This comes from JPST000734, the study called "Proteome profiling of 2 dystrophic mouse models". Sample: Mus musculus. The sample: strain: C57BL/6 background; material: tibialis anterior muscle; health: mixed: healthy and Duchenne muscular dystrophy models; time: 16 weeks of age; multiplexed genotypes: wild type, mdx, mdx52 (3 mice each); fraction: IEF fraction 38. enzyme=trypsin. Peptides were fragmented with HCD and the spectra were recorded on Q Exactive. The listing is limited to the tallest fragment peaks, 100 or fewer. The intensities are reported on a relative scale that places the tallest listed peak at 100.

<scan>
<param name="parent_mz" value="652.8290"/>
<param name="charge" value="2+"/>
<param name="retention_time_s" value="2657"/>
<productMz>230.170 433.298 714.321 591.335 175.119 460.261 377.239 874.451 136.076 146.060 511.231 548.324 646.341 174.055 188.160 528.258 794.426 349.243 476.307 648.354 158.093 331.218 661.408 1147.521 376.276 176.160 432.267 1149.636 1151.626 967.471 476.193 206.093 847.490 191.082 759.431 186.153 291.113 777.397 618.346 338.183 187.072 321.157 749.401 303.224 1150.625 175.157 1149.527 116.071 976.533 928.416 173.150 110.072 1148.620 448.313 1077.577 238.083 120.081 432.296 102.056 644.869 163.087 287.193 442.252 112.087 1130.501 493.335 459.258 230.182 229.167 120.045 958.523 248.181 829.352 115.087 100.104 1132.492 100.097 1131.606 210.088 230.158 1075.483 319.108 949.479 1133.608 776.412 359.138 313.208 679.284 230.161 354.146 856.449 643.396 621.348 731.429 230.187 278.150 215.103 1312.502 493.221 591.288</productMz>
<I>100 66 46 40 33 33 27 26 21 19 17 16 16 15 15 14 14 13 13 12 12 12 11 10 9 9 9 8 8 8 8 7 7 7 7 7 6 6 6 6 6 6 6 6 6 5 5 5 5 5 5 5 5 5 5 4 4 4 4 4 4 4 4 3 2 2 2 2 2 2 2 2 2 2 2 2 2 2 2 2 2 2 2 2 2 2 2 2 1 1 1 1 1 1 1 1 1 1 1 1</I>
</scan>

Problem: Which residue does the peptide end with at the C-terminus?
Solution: It is arginine (R).

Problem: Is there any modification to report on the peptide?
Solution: Yes, the peptide carries a TMT 6/10/11-plex tag on the N-terminus and oxidation to kynurenine on W6.

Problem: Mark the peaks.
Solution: 102.06 is immonium E | 112.09 is immonium R-NH3 | 120.08 is immonium F | 136.08 is immonium Y | 158.09 is y1-NH3 | 175.12 is y1 | 230.17 is whole tag | 321.16 is y2-NH3 | 338.18 is y2 | 349.24 is a1 | 377.24 is b1 | 448.31 is a2 | 476.31 is b2 | 511.23 is y3-NH3 | 528.26 is y3 | 591.34 is b3 | 648.35 is b4 | 714.32 is y5 | 749.40 is a5 | 777.40 is b5 | 829.35 is y6 | 928.42 is y7 | 967.47 is b6

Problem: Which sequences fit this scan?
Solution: [+229.1629]-FVDGEW[+3.9949]YR - 0.90

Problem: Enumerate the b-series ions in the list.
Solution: b1, b2, b3, b4, b5 and b6.

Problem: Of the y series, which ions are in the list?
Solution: y1, y2, y3, y5, y6 and y7.